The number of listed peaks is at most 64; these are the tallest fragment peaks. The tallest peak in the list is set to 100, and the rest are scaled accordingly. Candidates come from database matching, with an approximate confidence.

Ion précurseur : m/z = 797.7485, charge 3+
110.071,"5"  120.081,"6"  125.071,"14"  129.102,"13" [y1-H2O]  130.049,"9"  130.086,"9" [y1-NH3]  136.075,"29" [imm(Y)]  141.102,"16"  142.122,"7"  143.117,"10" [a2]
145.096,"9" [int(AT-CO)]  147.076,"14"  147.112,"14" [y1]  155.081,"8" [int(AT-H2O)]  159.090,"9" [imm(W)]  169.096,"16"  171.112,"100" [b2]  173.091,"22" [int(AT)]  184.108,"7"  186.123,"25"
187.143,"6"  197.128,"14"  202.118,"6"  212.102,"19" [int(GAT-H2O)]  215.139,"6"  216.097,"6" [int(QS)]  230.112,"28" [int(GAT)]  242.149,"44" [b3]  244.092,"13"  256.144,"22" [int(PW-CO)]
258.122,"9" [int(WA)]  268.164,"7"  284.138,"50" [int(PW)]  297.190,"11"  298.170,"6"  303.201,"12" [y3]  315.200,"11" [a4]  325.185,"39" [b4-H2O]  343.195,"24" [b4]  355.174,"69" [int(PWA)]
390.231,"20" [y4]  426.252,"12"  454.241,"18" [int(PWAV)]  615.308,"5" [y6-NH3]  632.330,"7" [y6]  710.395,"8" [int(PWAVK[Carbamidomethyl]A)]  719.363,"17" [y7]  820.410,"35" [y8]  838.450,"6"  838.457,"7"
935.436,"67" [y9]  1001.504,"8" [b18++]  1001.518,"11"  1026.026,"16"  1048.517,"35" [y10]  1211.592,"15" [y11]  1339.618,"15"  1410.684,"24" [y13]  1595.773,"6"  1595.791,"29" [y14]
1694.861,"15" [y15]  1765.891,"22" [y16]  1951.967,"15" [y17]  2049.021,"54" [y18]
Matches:
* IGATPWAVK[Carbamidomethyl]AQYIDTSNQSGVK	90%
Chemical formula: C106H167N29O34
Precursor error: +0.3 ppm
Share of listed intensity explained: 79%
Cleavages seen: 17 of 21
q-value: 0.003

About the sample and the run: The protease used was trypsin. Acquired on Q Exactive. Fragment peaks have been charge-reduced to 1+ wherever their charge could be determined.